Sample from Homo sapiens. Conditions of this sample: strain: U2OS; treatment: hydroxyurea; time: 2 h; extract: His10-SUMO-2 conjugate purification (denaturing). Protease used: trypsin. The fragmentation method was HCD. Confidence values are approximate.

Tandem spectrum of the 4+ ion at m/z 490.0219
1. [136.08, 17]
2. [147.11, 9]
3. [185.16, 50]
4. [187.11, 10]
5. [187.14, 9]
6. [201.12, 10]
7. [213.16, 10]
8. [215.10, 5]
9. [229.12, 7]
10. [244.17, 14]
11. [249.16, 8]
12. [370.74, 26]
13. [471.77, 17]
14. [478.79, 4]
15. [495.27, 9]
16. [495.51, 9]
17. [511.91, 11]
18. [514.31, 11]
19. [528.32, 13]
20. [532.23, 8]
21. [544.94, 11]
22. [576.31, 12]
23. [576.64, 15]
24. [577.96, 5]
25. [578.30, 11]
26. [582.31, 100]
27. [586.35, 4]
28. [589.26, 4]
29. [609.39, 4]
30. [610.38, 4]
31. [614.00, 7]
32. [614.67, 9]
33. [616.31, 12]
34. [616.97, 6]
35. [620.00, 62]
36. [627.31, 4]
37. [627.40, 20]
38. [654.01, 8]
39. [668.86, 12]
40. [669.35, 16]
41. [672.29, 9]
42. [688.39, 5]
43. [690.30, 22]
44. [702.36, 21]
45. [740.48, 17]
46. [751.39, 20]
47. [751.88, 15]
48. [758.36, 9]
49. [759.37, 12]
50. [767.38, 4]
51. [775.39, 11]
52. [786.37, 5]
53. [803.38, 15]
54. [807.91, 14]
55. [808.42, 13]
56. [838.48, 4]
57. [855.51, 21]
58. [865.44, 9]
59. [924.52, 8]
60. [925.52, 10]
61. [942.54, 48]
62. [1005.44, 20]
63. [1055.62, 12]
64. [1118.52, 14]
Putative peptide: VLC[Carbamidomethyl]RSQGTLSDLLRNPK - very high
Mods: carbamidomethylation on C3 | Elemental formula: C82H145N27O26S | Precursor error: +0.5 ppm | Explained intensity: 51% | Neutral mass: 1956.058 Da | Order taken from the database: C3-T8, R14-N15
Peak labels:
y1	147.11
y2	244.17
y4	514.31
y5	627.40
y6	740.48
y6^2	370.74
y7	855.51
y8	942.54
y8^2	471.77
y9	1055.62
y9^2	528.32
y15^3	582.31
y16^3	620.00
b2	213.16
y7-NH3	838.48
y8-H2O	924.52
a2	185.16
int LS	201.12
int DL	229.12
int C[Carbamidomethyl]RSQ	532.23